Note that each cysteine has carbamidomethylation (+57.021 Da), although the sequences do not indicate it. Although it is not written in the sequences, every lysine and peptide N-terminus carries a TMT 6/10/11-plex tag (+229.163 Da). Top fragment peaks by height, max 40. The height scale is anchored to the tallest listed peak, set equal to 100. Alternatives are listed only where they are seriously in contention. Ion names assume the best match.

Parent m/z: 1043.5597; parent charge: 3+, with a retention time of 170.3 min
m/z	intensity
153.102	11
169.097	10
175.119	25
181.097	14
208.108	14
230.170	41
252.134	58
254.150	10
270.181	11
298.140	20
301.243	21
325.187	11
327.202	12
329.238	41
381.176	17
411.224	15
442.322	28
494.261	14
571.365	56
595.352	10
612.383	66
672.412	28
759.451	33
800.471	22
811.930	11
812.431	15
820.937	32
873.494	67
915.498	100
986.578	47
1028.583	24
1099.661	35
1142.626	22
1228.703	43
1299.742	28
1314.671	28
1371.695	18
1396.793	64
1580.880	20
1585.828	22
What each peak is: int(PA) (169.10) | y1 (175.12) | tag ion (230.17) | int(PGV) (254.15) | int(PAE) (298.14) | a1 (301.24) | int(PGVA) (325.19) | b1 (329.24) | int(PAEL) (411.22) | b2 (442.32) | b3 (571.37) | y6-NH3 (595.35) | y6 (612.38) | b4 (672.41) | y7 (759.45) | b5 (800.47) | y8 (873.49) | b6 (915.50) | y9 (986.58) | b7 (1028.58) | y10 (1099.66) | b8 (1142.63) | y11 (1228.70) | y12 (1299.74) | b10 (1314.67) | b11 (1371.70) | y13 (1396.79) | y15-CH4SO (1580.88)
Suggested sequence: VLETQDLNGDGLM[Oxidation]TPAELINFPGVALR
Posterior probability: 99%
Modified residues: oxidation on M13
Chemical formula: C135[13C]4H227N34[15N]O44S
Share of listed intensity explained: 80%
Cleavages seen: 19 of 26
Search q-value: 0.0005
Neutral mass: 3127.657 Da

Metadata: The specimen is from Homo sapiens. Experimental condition: material: lung tissue; clinical group: never-smoker lung adenocarcinoma without EGFR or ALK alteration; extract: tryptic peptides, high-pH reversed-phase fraction, global proteome; fraction: 2. The protein sample was treated with trypsin for digestion. Which instrument and fragmentation? Q Exactive and HCD.